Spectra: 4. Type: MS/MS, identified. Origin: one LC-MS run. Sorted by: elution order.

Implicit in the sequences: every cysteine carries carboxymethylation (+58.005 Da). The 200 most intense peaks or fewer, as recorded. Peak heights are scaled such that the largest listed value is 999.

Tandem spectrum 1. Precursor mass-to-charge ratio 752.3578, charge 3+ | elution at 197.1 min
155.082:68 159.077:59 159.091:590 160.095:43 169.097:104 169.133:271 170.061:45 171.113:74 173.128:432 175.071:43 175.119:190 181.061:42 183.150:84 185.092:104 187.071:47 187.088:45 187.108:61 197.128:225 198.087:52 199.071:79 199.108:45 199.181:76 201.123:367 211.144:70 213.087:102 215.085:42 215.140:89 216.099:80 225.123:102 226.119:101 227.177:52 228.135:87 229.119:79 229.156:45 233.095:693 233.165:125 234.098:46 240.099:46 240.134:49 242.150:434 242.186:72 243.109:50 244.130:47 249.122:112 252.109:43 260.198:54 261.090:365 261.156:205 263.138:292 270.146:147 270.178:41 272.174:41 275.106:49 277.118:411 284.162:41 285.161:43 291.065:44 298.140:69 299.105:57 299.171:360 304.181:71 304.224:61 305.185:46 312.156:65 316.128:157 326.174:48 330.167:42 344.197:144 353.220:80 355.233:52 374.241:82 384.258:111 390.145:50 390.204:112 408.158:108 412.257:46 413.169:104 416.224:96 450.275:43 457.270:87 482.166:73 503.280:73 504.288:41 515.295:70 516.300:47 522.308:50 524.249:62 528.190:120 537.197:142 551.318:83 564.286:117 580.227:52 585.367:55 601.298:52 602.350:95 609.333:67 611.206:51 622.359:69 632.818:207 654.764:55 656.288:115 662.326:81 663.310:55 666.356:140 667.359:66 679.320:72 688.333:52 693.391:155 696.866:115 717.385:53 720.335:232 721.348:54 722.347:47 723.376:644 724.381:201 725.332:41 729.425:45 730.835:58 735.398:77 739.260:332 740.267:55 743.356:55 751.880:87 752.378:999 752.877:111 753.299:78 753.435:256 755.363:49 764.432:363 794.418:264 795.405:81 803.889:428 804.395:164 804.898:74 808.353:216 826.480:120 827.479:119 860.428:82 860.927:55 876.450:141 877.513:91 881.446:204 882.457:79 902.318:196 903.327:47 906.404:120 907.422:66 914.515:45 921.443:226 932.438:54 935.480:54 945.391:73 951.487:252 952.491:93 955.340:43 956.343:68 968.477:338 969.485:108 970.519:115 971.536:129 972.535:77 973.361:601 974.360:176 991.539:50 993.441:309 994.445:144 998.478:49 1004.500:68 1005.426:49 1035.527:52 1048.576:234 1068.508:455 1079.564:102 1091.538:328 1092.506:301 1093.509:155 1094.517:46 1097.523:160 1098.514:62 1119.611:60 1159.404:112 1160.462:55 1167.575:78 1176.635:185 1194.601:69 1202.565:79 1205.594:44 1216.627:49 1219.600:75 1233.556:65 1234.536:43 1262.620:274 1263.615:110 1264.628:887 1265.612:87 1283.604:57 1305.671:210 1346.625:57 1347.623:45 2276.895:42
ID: CVFELPAENDKPHDVEINK (90%)
Annotation: 261.156 (y2), 374.241 (y3), 503.280 (y4), 602.350 (y5), 717.385 (y6), 951.487 (y8), 1194.601 (y10), 261.090 (b2), 408.158 (b3), 537.197 (b4), 244.130 (y2-NH3), 390.145 (b3-H2O), 233.095 (a2), 234.098 (a2+i), 952.491 (y8+i)

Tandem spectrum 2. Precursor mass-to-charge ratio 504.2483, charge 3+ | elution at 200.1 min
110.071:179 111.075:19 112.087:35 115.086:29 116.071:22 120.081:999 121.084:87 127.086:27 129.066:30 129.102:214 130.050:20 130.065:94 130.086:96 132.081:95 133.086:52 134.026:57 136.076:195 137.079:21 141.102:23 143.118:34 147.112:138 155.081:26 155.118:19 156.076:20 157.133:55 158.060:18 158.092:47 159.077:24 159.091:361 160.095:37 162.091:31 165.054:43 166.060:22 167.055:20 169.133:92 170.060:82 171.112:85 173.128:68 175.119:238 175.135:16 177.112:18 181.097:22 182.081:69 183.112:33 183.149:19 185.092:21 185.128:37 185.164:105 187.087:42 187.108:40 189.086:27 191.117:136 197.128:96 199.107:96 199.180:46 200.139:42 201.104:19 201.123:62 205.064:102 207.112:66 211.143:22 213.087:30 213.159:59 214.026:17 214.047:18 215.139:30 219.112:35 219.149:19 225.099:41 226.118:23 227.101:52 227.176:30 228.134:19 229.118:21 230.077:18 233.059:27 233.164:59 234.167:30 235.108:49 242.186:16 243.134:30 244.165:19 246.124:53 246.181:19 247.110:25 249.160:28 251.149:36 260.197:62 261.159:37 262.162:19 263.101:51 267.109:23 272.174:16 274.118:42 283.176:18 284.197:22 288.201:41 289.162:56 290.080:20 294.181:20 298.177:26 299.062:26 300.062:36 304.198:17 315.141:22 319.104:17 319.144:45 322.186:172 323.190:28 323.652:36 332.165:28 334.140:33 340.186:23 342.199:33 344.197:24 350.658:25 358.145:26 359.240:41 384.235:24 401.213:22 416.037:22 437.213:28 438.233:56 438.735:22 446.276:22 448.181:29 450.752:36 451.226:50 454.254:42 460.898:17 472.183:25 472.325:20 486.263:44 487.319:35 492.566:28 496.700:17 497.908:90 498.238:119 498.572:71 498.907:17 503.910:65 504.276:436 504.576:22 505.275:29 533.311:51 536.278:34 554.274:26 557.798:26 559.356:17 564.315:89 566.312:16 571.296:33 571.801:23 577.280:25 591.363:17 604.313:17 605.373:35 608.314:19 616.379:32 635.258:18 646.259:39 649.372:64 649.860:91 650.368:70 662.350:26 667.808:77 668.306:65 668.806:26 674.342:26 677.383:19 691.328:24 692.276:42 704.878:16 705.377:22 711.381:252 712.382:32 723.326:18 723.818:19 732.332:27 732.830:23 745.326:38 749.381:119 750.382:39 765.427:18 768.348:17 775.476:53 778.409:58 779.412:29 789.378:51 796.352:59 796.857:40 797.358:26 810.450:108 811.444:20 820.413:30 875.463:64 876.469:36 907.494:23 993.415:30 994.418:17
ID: WKDNFASESWLK (99%)
Annotation: 147.112 (y1), 260.197 (y2), 446.276 (y3), 533.311 (y4), 662.350 (y5), 749.381 (y6), 820.413 (y7), 158.092 (b2²⁺), 691.328 (b5), 129.102 (y1-H2O), 130.086 (y1-NH3), 242.186 (y2-H2O), 745.326 (b6-NH3), 498.238 (p-H2O³⁺), 448.181 (int(DNFA)), 120.081 (imm(F)), 159.091 (imm(W)), 121.084 (imm(F)+i), 160.095 (imm(W)+i), 498.572 (p-H2O³⁺+i), 498.907 (p-H2O³⁺+2i), 750.382 (y6+i)
Likely co-fragmented peptide: TPVFIFER (2+), giving 175.119 (y1), 199.107 (b2), 298.177 (b3), 451.226 (y3), 564.315 (y4), 711.381 (y5), 810.450 (y6)

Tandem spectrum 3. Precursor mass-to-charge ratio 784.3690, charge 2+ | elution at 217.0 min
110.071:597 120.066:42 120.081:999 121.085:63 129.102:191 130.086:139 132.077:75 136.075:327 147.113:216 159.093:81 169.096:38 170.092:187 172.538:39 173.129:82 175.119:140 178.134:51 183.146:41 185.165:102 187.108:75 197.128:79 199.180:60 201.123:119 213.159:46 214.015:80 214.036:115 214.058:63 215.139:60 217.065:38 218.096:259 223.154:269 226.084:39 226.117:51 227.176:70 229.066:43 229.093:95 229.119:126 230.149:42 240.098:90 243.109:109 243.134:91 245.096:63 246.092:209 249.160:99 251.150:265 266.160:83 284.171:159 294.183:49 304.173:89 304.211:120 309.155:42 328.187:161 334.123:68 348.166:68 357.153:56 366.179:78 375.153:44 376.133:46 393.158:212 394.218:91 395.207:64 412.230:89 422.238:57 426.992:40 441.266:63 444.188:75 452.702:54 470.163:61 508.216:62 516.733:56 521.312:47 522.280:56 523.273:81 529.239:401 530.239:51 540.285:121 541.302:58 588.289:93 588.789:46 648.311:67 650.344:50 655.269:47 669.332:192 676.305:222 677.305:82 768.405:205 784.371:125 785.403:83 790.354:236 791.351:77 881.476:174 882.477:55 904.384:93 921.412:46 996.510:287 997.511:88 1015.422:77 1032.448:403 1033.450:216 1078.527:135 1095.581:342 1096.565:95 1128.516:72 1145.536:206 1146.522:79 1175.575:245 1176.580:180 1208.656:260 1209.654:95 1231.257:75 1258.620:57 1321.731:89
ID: NMFPPNLVEACFK (99%)
Annotation: 147.113 (y1), 294.183 (y2), 655.269 (y5), 1078.527 (y9), 1175.575 (y10), 588.289 (y10²⁺), 246.092 (b2), 393.158 (b3), 129.102 (y1-H2O), 130.086 (y1-NH3), 229.066 (b2-NH3), 375.153 (b3-H2O), 376.133 (b3-NH3), 218.096 (a2), 784.371 (p²⁺), 309.155 (int(PPN)), 422.238 (int(PPNL)), 120.081 (imm(F)), 121.085 (imm(F)+i), 588.789 (y10²⁺+i), 1176.580 (y10+i)

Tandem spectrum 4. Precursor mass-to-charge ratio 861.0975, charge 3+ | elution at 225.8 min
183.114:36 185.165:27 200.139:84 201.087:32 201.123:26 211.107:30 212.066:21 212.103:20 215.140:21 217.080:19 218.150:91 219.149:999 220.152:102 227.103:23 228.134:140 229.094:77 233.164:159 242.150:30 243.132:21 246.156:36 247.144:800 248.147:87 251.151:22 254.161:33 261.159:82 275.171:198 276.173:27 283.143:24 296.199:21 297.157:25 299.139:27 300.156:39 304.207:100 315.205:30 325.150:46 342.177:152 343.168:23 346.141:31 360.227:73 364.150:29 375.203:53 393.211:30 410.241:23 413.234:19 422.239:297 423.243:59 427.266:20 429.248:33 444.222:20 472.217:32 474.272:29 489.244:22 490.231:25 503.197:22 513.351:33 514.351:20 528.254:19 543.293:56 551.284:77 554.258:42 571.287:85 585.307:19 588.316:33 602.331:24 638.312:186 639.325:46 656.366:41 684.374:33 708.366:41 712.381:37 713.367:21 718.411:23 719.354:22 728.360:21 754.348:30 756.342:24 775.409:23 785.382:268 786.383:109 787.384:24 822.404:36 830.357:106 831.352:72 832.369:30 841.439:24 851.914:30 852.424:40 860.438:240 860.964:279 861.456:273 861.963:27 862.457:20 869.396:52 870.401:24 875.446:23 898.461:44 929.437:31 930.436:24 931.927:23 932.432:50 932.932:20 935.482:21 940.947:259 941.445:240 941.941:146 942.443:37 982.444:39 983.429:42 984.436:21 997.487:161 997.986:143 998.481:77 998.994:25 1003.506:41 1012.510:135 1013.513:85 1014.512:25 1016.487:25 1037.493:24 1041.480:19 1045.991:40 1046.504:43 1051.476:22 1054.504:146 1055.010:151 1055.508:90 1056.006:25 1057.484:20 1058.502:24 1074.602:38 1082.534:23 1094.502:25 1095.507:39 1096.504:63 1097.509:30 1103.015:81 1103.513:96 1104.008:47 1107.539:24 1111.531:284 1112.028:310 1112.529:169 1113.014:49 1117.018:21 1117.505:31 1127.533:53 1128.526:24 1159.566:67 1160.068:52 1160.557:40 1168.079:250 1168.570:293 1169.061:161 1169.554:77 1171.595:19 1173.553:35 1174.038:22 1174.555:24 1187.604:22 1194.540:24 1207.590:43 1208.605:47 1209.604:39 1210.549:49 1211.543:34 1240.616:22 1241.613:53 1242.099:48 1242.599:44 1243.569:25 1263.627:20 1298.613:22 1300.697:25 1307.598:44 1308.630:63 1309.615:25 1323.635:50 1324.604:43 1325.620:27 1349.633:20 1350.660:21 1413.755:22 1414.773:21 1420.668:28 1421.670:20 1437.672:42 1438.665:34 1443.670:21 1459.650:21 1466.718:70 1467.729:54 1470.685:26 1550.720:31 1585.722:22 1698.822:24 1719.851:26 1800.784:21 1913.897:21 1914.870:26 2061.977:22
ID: VFLNNLCPRPEIDNIFSEFGAK (99%)
Annotation: 218.150 (y2), 275.171 (y3), 422.239 (y4), 551.284 (y5), 638.312 (y6), 785.382 (y7), 898.461 (y8), 1012.510 (y9), 1127.533 (y10), 1240.616 (y11), 1466.718 (y13), 1719.851 (y15), 940.947 (y16²⁺), 997.487 (y17²⁺), 1054.504 (y18²⁺), 1111.531 (y19²⁺), 1168.079 (y20²⁺), 1241.613 (y21²⁺), 247.144 (b2), 360.227 (b3), 474.272 (b4), 588.316 (b5), 200.139 (y2-H2O), 201.123 (y2-NH3), 851.914 (y15-NH3²⁺), 931.927 (y16-H2O²⁺), 932.432 (y16-NH3²⁺), 1045.991 (y18-NH3²⁺), 1103.015 (y19-NH3²⁺), 1159.566 (y20-NH3²⁺), 571.287 (b5-NH3), 684.374 (b6-NH3), 1323.635 (b11-H2O), 719.354 (b12-NH3²⁺), 1173.553 (b20-H2O²⁺), 1174.038 (b20-NH3²⁺), 219.149 (a2), 215.140 (int(EI-CO)), 217.080 (int(SE)), 227.103 (int(PE)), 228.134 (int(LN)), 229.094 (int(NN)), 233.164 (int(FL-CO)), 243.132 (int(EI)), 254.161 (int(PR)), 261.159 (int(FL)), 342.177 (int(LNN)), 346.141 (int(FSE-H2O)), 364.150 (int(FSE)), 375.203 (int(FLN)), 489.244 (int(FLNN)), 490.231 (int(DNIF)), 708.366 (int(PRPEID)), 220.152 (a2+i), 248.147 (b2+i), 276.173 (y3+i), 423.243 (y4+i), 786.383 (y7+i), 787.384 (y7+2i), 932.932 (y16-NH3²⁺+i), 941.445 (y16²⁺+i), 941.941 (y16²⁺+2i), 942.443 (y16²⁺+3i), 997.986 (y17²⁺+i), 998.481 (y17²⁺+2i), 1013.513 (y9+i), 1014.512 (y9+2i), 1055.010 (y18²⁺+i), 1055.508 (y18²⁺+2i), 1056.006 (y18²⁺+3i), 1103.513 (y19-NH3²⁺+i), 1104.008 (y19-NH3²⁺+2i), 1112.028 (y19²⁺+i), 1112.529 (y19²⁺+2i), 1128.526 (y10+i), 1160.068 (y20-NH3²⁺+i), 1467.729 (y13+i)

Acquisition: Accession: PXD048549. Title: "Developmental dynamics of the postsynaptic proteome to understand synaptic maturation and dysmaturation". Species in the dataset: Callithrix jacchus and Mus musculus. Sample details: health: normal; time: adult; extract: postsynaptic density fraction. The peptides result from digestion with trypsin. The fragmentation method was HCD, and the measurements were made on Q Exactive HF-X.